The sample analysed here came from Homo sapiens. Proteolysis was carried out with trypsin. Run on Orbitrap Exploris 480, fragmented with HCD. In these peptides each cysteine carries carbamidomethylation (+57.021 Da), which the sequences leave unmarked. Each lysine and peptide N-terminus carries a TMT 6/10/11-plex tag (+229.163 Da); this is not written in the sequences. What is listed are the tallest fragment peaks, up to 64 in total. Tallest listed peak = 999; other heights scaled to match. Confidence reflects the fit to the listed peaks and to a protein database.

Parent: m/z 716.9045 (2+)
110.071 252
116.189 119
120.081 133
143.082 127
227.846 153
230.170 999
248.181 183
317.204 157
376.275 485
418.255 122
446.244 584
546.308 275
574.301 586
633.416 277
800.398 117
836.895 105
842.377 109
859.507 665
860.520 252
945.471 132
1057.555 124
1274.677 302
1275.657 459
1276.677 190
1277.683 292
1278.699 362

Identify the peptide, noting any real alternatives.
SEQPEGSLK (secure)

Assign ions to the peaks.
whole tag 230.170
y6 859.507
b3 574.301
b2 446.244
y1 376.275
y4 633.416
a3 546.308
b1 317.204
b5 800.398

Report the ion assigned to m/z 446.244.
The peak at m/z 446.244 is b2: the first 2 residues (SE), charge 1+.

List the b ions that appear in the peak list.
b1, b2, b3 and b5.

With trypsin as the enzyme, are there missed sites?
The peptide contains none.